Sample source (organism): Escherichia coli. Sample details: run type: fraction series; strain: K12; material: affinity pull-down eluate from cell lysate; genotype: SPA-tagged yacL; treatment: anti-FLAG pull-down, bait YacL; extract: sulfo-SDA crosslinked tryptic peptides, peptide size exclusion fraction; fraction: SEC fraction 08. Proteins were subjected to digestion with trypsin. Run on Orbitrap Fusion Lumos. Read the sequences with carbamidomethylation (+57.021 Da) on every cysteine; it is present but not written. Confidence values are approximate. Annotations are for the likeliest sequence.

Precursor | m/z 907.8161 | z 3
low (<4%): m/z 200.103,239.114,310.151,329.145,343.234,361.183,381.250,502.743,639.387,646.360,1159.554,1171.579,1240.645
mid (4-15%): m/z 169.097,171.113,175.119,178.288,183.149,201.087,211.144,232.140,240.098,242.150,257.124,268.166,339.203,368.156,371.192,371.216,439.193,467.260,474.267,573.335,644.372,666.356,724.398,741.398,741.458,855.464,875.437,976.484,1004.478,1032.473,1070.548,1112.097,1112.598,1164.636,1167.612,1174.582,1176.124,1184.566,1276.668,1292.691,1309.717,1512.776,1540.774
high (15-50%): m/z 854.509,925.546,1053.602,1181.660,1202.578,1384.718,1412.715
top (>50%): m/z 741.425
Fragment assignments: 169.097 internal PA, 171.113 b2, 175.119 y1, 183.149 internal PI-CO, 200.103 internal QA, 201.087 internal AE, 211.144 internal PI, 232.140 y2, 242.150 b3, 257.124 internal QQ, 268.166 internal PAV, 329.145 internal AEQ, 339.203 internal PIQ, 361.183 y3, 371.192 b4, 371.216 y7 2+, 381.250 internal IPAV, 467.260 internal PIQQ, 474.267 y4, 502.743 b9 2+, 573.335 y5, 644.372 y6, 646.360 y12-H2O 2+, 666.356 internal PIQQQA, 724.398 y7-NH3, 741.425 y7, 854.509 y8, 875.437 b8, 925.546 y9, 976.484 a9, 1004.478 b9, 1053.602 y10, 1112.097 y20 2+, 1112.598 y20 2+ 13C, 1164.636 y11-NH3, 1167.612 y21-NH3 2+, 1174.582 a11, 1176.124 y21 2+, 1181.660 y11, 1184.566 b11-H2O, 1202.578 b11, 1240.645 y22 2+, 1292.691 y12-NH3, 1309.717 y12, 1384.718 a13, 1412.715 b13, 1512.776 a14, 1540.774 b14
Putative peptide: AVAEQGYREPTPIQQQAIPAVLEGR (99%)
Modifications: none; Chemical formula: C119H193N35O38; Calculated monoisotopic mass: 2720.4246 Da; Mass error: +0.7 ppm; Intensity explained: 84%; Protein match: ATP-dependent RNA helicase RhlE (rhlE, P25888); Observed mass: 2720.426 Da; Stretches of unproven order: A1-V2, G6-R8, P10-T11, P12-I13